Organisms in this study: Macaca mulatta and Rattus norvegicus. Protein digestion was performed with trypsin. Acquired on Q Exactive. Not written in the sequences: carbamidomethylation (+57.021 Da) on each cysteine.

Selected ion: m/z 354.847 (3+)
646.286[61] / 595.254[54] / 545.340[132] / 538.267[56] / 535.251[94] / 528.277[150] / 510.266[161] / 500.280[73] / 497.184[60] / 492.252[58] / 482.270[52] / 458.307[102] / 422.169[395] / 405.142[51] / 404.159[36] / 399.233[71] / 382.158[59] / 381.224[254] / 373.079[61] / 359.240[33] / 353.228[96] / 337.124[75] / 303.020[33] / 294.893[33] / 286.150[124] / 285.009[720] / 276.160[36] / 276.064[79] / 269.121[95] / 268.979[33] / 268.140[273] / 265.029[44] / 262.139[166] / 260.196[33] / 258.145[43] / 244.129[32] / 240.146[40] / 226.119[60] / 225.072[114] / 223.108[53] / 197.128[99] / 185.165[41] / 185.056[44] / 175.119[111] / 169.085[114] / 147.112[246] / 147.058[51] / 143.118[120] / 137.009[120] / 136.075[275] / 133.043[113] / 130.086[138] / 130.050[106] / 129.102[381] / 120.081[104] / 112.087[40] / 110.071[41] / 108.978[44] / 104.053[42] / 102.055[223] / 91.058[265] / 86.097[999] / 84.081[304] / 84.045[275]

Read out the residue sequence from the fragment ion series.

The uncharged mass of the precursor at m/z 354.847 (3+) is 1061.519 Da.

Here is the y series, read from the C-terminus and starting from water plus a proton (19.018):
y1 147.112: +128.094 = K
y2 262.139: +115.027 = D
y3 422.169: +160.030 = C(+57.02)
y4 535.251: +113.082 = L/I
From the last y ion to the intact peptide (MH+): 527.28 = an open gap

Reading the b ions from the N-terminus, with a proton (1.007) as the start:
b2 286.150: +285.143 = a gap, perhaps E + R, or V + W
b3 399.233: +113.083 = L/I
b4 528.277: +129.044 = E

These steps get as far as {285.143}LELCDK, leaving the gaps open. L stands for leucine or isoleucine, which have the same mass.

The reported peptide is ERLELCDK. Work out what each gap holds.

- ER: calculated 285.144, observed 285.143
Its calculated mass is 1061.518 Da, and the precursor gives 1061.519.

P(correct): 0.99
Matched peaks:
ion	m/z
y1	147.112
y2	262.139
y3	422.169
y4	535.251
b2	286.150
b3	399.233
b4	528.277
y1-18	129.102
y1-17	130.086
y2-18	244.129
y3-18	404.159
y3-17	405.142
y5-18	646.286
b2-18	268.140
b2-17	269.121
b3-18	381.224
b4-18	510.266
a1	102.055
a4	500.280
internal CD	276.064
imm E-18	84.045
imm K-17	84.081
imm L/I	86.097
imm R-17	112.087
imm C(cam)	133.043